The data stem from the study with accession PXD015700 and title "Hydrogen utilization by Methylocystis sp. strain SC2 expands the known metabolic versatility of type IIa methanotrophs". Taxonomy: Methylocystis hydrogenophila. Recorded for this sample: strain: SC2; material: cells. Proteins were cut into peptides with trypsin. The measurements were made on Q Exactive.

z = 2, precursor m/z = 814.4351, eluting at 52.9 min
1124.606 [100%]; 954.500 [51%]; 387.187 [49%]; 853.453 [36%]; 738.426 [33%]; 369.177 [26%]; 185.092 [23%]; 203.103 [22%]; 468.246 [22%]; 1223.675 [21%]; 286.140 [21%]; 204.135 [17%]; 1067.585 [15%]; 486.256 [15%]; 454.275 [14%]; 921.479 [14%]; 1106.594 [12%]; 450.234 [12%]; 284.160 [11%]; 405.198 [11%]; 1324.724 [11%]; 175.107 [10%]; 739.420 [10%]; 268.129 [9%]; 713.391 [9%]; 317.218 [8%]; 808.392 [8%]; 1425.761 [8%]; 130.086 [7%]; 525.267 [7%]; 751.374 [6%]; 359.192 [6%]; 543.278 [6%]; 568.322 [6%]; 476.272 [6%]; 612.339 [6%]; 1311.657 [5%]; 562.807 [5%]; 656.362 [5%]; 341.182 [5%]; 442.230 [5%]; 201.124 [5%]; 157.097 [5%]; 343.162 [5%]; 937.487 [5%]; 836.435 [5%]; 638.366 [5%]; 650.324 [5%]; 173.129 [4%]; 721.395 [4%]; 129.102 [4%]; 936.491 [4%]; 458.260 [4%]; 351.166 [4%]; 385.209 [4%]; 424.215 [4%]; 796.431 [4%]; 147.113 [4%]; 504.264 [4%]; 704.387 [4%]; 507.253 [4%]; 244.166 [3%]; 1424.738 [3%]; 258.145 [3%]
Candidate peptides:
1) TTTTVGLTDGLNHIGK - firm, 99%
Calculated monoisotopic mass: 1626.8577 Da
Precursor error: -1.3 ppm
Share of listed intensity explained: 76%
Bonds covered: 13 of 15
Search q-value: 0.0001
Protein: Formate--tetrahydrofolate ligase (fhs, A0ABX6EL56)
Neutral mass: 1626.856 Da
Order not shown by the fragments: G10-L11
Peaks accounted for: 129.10: y1-H2O, 130.09: y1-NH3, 147.11: y1, 157.10: VG internal, 173.13: TV-CO internal, 175.11: a2, 185.09: b2-H2O, 201.12: TV internal, 203.10: b2, 204.14: y2, 258.15: TVG internal, 286.14: b3-H2O, 317.22: y3, 359.19: TTVG internal, 387.19: b4-H2O, 405.20: b4, 454.28: y4, 476.27: a5, 486.26: b5-H2O, 504.26: b5, 543.28: b6-H2O, 562.81: y11^2, 568.32: y5, 612.34: y12^2, 656.36: b7-H2O, 704.39: y14-H2O^2, 713.39: y14^2, 721.40: y7-NH3, 738.43: y7, 853.45: y8, 936.49: y9-H2O, 937.49: y9-H2O+i, 954.50: y9, 1067.59: y10, 1106.59: y11-H2O, 1124.61: y11, 1223.68: y12, 1311.66: b13, 1324.72: y13, 1424.74: b14, 1425.76: y14